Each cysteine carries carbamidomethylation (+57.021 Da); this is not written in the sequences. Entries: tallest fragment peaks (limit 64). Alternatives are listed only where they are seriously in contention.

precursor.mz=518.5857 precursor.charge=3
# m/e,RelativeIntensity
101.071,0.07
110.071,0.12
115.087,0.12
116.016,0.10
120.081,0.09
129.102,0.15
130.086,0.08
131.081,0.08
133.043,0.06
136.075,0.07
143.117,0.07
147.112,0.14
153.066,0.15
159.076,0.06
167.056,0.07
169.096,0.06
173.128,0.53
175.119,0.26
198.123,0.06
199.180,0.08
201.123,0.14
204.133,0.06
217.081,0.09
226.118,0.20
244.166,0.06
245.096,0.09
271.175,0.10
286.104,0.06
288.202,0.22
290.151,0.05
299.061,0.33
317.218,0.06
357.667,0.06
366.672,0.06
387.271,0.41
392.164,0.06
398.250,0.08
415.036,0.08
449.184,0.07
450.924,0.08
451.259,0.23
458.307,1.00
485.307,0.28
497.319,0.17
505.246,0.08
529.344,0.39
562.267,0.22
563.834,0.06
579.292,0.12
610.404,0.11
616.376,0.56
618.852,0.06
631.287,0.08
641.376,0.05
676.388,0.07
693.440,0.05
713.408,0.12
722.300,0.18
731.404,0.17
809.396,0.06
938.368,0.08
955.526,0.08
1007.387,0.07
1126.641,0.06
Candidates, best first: {"LPM[Oxidation]FGCTDSAAVLR": 0.99}
PTMs: oxidation on M3 | Molecular formula: C66H108N18O21S2 | Theoretical neutral mass: 1552.7378 Da | Matched intensity: 48% | Bond coverage: 10 of 13 | Protein match: Ribulose bisphosphate carboxylase small subunit, chloroplastic (RBCS, A0A176W791) | Observed mass: 1552.735 Da | Residues the ladder does not order: L1-F4
What each peak is: 175.12 (y1) | 288.20 (y2) | 387.27 (y3) | 458.31 (y4) | 529.34 (y5) | 616.38 (y6) | 731.40 (y7) | 505.25 (b4) | 562.27 (b5) | 722.30 (b6) | 938.37 (b8) | 271.18 (y2-17) | 1007.39 (b9-18) | 131.08 (internal SA-28) | 159.08 (internal SA) | 217.08 (internal TD) | 245.10 (internal PM[Oxidation]) | 392.16 (internal PM[Oxidation]F) | 449.18 (internal PM[Oxidation]FG) | 120.08 (immonium F) | 133.04 (immonium C(cam))

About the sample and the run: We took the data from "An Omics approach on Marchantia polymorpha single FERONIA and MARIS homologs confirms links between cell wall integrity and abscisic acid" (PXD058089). organism=Marchantia polymorpha. Conditions of this sample: run type: fraction series; material: thallus with rhizoids; pooled conditions: Tak-1, Tak-2, Mpfer-1, Mpmri-1; extract: strong cation exchange fractionation; fraction: SCX fraction 8. Protease used: trypsin. MS2 spectra: HCD, acquired on Q Exactive Plus.